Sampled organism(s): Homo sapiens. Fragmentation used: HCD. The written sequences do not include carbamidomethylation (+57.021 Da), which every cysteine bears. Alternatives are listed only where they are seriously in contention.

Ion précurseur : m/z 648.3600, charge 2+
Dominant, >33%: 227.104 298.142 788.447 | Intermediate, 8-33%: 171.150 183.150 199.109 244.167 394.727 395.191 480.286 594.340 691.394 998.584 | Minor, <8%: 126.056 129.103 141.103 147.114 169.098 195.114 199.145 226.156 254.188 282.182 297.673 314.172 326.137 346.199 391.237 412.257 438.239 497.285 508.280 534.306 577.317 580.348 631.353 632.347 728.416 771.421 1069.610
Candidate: PEAPIPPPPQPR (0.99)
Error: +1.6 ppm; Bonds covered: 7 of 11; Species: Homo sapiens; Order not fixed by the main ion series: P1-E2, P9-R12
Fragment annotation: 141.103 is int. AP-CO, 169.098 is int. AP, 195.114 is int. PP, 199.109 is a2, 227.104 is b2, 282.182 is int. API, 298.142 is b3, 346.199 is y6++, 394.727 is y7++, 395.191 is b4, 480.286 is a5, 497.285 is y4, 508.280 is b5, 577.317 is y5-NH3, 594.340 is y5, 691.394 is y6, 771.421 is y7-NH3, 788.447 is y7, 998.584 is y9